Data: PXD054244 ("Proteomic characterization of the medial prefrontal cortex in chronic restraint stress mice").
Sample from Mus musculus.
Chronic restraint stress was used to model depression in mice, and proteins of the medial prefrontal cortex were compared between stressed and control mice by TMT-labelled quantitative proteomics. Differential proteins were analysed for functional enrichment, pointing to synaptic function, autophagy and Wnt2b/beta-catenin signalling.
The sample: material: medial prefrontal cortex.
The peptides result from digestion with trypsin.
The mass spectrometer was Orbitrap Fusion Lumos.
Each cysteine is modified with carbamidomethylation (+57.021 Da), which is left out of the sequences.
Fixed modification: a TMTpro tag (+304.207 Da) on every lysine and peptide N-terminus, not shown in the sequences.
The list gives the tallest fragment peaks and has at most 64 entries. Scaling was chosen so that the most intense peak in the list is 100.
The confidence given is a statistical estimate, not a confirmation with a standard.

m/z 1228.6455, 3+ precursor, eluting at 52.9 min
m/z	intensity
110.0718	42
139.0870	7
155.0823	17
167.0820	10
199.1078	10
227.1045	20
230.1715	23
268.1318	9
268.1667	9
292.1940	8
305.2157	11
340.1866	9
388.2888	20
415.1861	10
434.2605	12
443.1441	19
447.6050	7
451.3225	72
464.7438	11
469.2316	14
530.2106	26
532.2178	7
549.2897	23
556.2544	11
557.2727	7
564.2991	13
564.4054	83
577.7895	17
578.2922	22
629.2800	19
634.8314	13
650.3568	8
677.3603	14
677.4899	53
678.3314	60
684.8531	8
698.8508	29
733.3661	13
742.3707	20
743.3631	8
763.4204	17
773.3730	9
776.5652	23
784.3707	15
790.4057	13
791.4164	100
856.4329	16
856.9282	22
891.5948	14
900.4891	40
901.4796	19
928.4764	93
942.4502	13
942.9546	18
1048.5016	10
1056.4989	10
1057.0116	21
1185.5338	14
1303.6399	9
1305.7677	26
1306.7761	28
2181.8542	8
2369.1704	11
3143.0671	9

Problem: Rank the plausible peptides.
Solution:
- EDELHPELESLDGDLDPGLPSTEDVILK | 0.99

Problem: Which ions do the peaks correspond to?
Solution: 451.32 y1, 564.41 y2, 677.49 y3, 776.57 y4, 891.59 y5, 1305.77 y9, 434.26 b1, 549.29 b2, 678.33 b3, 791.42 b4, 928.48 b5, 464.74 b5++, 577.79 b7++, 698.85 b9++, 742.37 b10++, 856.43 b12++, 942.45 b14++, 1056.50 b16++, 733.37 b10-H2O++, 763.42 a4, 155.08 int PG, 199.11 int PE-CO, 227.10 int PE, 268.17 int PGL, 340.19 int PEL, 415.19 int PSTE, 469.23 int PELE, 530.21 int PSTED, 629.28 int PSTEDV, 110.07 immonium H, 305.22 intact tag, 578.29 b7++ M+1, 856.93 b12++ M+1, 942.95 b14++ M+1, 1306.78 y9 M+1